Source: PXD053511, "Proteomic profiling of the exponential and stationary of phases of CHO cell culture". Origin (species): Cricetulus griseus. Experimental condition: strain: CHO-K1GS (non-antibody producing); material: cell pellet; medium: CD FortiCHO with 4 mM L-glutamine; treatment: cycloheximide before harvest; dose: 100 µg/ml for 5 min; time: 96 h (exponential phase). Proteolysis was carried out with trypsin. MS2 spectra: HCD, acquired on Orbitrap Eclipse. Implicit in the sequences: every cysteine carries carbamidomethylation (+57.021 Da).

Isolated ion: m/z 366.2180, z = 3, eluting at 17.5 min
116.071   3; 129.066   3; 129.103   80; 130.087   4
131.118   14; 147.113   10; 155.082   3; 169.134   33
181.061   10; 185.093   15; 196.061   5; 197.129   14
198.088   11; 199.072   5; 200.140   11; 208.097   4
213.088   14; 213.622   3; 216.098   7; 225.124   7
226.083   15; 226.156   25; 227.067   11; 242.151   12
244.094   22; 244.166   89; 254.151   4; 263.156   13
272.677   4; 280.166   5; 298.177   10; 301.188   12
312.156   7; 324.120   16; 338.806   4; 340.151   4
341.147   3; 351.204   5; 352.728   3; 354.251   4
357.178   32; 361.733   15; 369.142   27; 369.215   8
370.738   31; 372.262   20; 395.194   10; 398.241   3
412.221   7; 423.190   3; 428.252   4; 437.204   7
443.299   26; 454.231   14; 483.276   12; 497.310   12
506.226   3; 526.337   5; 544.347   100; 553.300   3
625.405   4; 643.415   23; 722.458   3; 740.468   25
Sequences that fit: {"IQDPVTAKPK": "very high, 99%"}
Monoisotopic mass: 1095.6288 Da; Error: +3.1 ppm; Order not shown by the fragments: I1-Q2
Peak identities:
129.103 → y1-18
130.087 → y1-17
147.113 → y1
169.134 → internal-PV-28
185.093 → internal-DP-28
197.129 → internal-PV
200.140 → internal-AK
213.088 → internal-DP
216.098 → internal-QD-28
225.124 → b2-17
226.156 → y2-18
242.151 → b2
244.094 → internal-QD
244.166 → y2
272.677 → y5^2
280.166 → internal-PVT-18
298.177 → internal-PVT
301.188 → internal-TAK
312.156 → internal-DPV
340.151 → b3-17
341.147 → internal-QDP
354.251 → y3-18
357.178 → b3
361.733 → y7-18^2
369.215 → internal-PVTA
370.738 → y7^2
372.262 → y3
398.241 → internal-TAKP
428.252 → y8^2
437.204 → b4-17
443.299 → y4
454.231 → b4
483.276 → y9-18^2
497.310 → internal-PVTAK
526.337 → y5-18
544.347 → y5
553.300 → b5
625.405 → y6-18
643.415 → y6
722.458 → y7-18
740.468 → y7